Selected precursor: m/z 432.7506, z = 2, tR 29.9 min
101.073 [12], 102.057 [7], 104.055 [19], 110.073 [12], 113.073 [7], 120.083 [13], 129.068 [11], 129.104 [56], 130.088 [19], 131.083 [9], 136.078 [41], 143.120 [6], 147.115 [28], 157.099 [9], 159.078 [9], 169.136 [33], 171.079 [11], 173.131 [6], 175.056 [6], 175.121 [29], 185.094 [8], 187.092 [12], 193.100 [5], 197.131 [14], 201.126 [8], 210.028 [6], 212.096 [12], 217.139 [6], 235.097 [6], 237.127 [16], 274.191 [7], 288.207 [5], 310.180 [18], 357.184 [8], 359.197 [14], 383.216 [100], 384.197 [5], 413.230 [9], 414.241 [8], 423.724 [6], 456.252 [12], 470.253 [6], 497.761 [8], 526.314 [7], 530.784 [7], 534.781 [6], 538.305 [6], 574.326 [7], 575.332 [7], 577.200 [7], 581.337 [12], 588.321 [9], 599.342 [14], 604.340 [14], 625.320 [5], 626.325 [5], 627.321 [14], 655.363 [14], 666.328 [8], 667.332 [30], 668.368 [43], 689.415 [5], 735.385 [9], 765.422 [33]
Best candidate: VPSTAVYK
Estimated confidence: 99%
Other candidates: none close
Elemental formula: C40H65N9O12 | Precursor error: +13.1 ppm | Neutral mass: 863.487 Da
Assignments: [(383.216, "y7 2+"), (129.104, "y1-H2O"), (668.368, "y6"), (136.078, "imm Y"), (169.136, "a2"), (765.422, "y7"), (147.115, "y1"), (130.088, "y1-NH3"), (310.180, "y2"), (197.131, "b2"), (359.197, "internal-STAV"), (581.337, "y5"), (456.252, "b5"), (357.184, "internal-PSTA")]

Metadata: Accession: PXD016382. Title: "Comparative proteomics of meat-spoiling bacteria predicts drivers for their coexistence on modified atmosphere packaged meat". Experimental condition: material: bacterial cells; medium: meat simulation medium; time: exponential growth phase. Proteins were cut into peptides with trypsin. Fragmentation: HCD; instrument: Q Exactive HF-X.